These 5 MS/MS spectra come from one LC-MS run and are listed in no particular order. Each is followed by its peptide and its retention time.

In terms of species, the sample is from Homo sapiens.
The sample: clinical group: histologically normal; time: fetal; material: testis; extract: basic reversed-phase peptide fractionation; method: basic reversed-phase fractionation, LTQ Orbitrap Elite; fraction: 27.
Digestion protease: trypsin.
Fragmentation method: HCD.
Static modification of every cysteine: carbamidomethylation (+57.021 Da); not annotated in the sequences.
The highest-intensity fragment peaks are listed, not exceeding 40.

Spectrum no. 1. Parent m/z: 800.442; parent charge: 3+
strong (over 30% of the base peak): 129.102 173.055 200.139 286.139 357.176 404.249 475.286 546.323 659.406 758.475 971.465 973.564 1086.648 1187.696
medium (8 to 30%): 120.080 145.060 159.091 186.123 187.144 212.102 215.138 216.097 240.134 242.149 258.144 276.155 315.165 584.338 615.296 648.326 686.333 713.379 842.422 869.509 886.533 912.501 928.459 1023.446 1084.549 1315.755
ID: [Carbamyl]-ELAKVEEEIQTLSQVLAAKEK
Confidence: 0.99
What each peak is:
mz,ion
276.155,y2
404.249,y3
475.286,y4
546.323,y5
659.406,y6
758.475,y7
886.533,y8
973.564,y9
1086.648,y10
1187.696,y11
1315.755,y12
173.055,b1
286.139,b2
357.176,b3
584.338,b5
713.379,b6
842.422,b7
971.465,b8
1084.549,b9
129.102,y1-18
869.509,y8-17
648.326,b11-18^2
145.060,a1
258.144,a2
187.144,int. TL-28
200.139,int. AK
215.138,int. TL
216.097,int. SQ
242.149,int. IQ
315.165,int. SQV
RT: 76.8 min

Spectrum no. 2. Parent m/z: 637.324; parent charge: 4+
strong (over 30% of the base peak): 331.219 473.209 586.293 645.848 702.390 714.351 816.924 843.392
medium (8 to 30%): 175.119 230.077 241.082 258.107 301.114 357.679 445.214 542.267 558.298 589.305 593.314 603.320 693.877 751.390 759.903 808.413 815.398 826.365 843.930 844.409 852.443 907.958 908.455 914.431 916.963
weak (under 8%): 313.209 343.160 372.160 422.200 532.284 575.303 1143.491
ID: [Carbamyl]-GRDTLQEANDILNNLKDFDRR
Confidence: 0.99
What each peak is:
mz,ion
175.119,y1
331.219,y2
593.314,y4
532.284,y8^2
589.305,y9^2
645.848,y10^2
702.390,y11^2
759.903,y12^2
816.924,y13^2
852.443,y14^2
916.963,y15^2
372.160,b3
473.209,b4
586.293,b5
714.351,b6
357.679,b6^2
843.392,b7
422.200,b7^2
914.431,b8
1143.491,b10
313.209,y2-18
575.303,y4-18
693.877,y11-17^2
751.390,y12-17^2
808.413,y13-17^2
843.930,y14-17^2
907.958,y15-18^2
908.455,y15-17^2
826.365,b7-17
445.214,a4
558.298,a5
815.398,a7
230.077,int. ND
258.107,int. QE
301.114,int. AND
343.160,int. NDI
RT: 61.8 min

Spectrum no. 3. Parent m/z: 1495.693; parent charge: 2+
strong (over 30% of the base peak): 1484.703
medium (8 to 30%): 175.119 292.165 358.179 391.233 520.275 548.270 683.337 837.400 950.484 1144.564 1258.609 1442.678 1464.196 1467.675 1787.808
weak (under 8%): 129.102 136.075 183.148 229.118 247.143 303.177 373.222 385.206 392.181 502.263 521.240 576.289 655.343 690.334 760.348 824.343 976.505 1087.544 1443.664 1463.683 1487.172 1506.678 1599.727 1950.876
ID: YKVEYPIM[Oxidation]YSTDPENGHIFNCIQR
Confidence: 0.99
What each peak is:
mz,ion
175.119,y1
303.177,y2
576.289,y4
690.334,y5
837.400,y6
950.484,y7
1087.544,y8
1144.564,y9
1258.609,y10
1484.703,y12
1599.727,y13
1787.808,y15
1950.876,y16
292.165,b2
391.233,b3
520.275,b4
683.337,b5
1506.678,b12
1467.675,y12-17
373.222,b3-18
502.263,b4-18
976.505,b8-64
1442.678,b12-64
655.343,a5
1463.683,precursor-64^2
1487.172,precursor-17^2
229.118,int. VE
358.179,int. PIM[Oxidation]
392.181,int. VEY
521.240,int. YPIM[Oxidation]
136.075,immonium Y
1464.196,precursor-64^2+i
RT: 43.7 min

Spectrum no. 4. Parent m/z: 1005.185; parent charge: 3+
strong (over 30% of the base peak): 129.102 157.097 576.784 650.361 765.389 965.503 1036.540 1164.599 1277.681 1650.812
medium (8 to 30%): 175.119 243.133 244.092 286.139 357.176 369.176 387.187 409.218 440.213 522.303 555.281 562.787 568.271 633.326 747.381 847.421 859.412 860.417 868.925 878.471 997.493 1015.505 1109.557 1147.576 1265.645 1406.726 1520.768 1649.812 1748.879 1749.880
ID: [Carbamyl]-LETADKQSVHIVENEIQASIDQIFSR
Confidence: 0.99
What each peak is:
mz,ion
175.119,y1
409.218,y3
522.303,y4
650.361,y5
765.389,y6
878.471,y7
965.503,y8
1036.540,y9
1164.599,y10
1277.681,y11
1406.726,y12
1520.768,y13
1649.812,y14
1748.879,y15
157.097,b1
286.139,b2
387.187,b3
1015.505,b9
576.784,b10^2
1265.645,b11
633.326,b11^2
747.381,b13^2
868.925,b15^2
1147.576,y10-17
369.176,b3-18
440.213,b4-18
997.493,b9-18
568.271,b10-17^2
860.417,b15-17^2
129.102,a1
243.133,int. EI
244.092,int. EN
357.176,int. NEI
1650.812,y14+i
1749.880,y15+i
RT: 78.5 min

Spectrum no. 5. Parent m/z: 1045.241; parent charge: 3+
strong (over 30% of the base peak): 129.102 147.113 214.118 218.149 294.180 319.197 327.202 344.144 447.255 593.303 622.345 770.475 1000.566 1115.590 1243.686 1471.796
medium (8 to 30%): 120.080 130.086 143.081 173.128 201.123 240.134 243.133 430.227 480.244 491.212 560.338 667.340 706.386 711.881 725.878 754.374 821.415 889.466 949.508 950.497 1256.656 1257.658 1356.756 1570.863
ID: [Carbamyl]-VAIEHLDKISDSVLVDIKDTEPLIQTAK
Confidence: 0.99
What each peak is:
mz,ion
147.113,y1
218.149,y2
319.197,y3
447.255,y4
560.338,y5
770.475,y7
1000.566,y9
1115.590,y10
1243.686,y11
622.345,y11^2
1471.796,y13
1570.863,y14
143.081,b1
214.118,b2
327.202,b3
593.303,b5
706.386,b6
821.415,b7
949.508,b8
725.878,b13^2
889.466,b16^2
129.102,y1-18
130.086,y1-17
201.123,y2-17
430.227,y4-17
667.340,b12-18^2
243.133,int. IE
RT: 71.3 min